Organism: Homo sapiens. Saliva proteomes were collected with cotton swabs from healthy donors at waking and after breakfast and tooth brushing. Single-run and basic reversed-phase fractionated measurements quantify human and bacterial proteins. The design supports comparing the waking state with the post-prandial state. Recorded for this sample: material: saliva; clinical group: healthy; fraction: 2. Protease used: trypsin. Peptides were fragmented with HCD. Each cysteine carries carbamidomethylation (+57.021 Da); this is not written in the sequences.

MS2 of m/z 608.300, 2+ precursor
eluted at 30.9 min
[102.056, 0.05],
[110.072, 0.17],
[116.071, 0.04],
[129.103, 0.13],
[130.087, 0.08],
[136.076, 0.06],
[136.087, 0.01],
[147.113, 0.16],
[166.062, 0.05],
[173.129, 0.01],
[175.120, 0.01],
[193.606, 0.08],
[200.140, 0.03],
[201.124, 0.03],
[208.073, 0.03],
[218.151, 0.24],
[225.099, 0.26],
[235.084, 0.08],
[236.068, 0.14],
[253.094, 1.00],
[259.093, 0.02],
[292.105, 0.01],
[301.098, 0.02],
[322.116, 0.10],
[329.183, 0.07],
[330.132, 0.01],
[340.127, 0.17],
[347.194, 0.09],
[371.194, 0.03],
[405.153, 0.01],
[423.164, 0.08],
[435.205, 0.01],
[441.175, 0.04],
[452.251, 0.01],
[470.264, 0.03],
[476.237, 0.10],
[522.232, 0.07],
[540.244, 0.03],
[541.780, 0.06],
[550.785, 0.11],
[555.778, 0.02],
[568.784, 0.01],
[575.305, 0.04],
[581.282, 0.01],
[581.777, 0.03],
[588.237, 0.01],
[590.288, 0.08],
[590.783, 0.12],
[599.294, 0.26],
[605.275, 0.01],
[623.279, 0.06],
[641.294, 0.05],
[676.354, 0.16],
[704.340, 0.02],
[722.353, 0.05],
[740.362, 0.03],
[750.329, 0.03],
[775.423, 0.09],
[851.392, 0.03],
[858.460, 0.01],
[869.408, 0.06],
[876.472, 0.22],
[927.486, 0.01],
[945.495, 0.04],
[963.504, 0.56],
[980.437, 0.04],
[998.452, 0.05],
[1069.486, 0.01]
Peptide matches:
1) N[+0.9840]HSTVTVEEAK - very high
Mods: deamidation on N1 | Formula: C50H82N14O21 | Monoisotopic mass: 1214.5779 Da | Intensity explained: 87% | Species: Homo sapiens | Precursor neutral mass: 1214.585 Da | Stretches of unproven order: none
Peak identities:
m/z 102.056: immonium E
m/z 110.072: immonium H
m/z 129.103: y1-H2O
m/z 130.087: y1-NH3
m/z 147.113: y1
m/z 200.140: y2-H2O
m/z 201.124: y2-NH3
m/z 218.151: y2
m/z 225.099: a2
m/z 235.084: b2-H2O
m/z 236.068: b2-NH3
m/z 253.094: b2
m/z 259.093: int. EE
m/z 322.116: b3-H2O
m/z 329.183: y3-H2O
m/z 330.132: int. EEA
m/z 340.127: b3
m/z 347.194: y3
m/z 423.164: b4-H2O
m/z 435.205: b8++
m/z 441.175: b4
m/z 476.237: y4
m/z 522.232: b5-H2O
m/z 540.244: b5
m/z 541.780: y10-H2O++
m/z 550.785: y10++
m/z 575.305: y5
m/z 599.294: prec-H2O++
m/z 623.279: b6-H2O
m/z 641.294: b6
m/z 676.354: y6
m/z 722.353: b7-H2O
m/z 740.362: b7
m/z 775.423: y7
m/z 851.392: b8-H2O
m/z 858.460: y8-H2O
m/z 869.408: b8
m/z 876.472: y8
m/z 945.495: y9-H2O
m/z 963.504: y9
m/z 980.437: b9-H2O
m/z 998.452: b9
m/z 1069.486: b10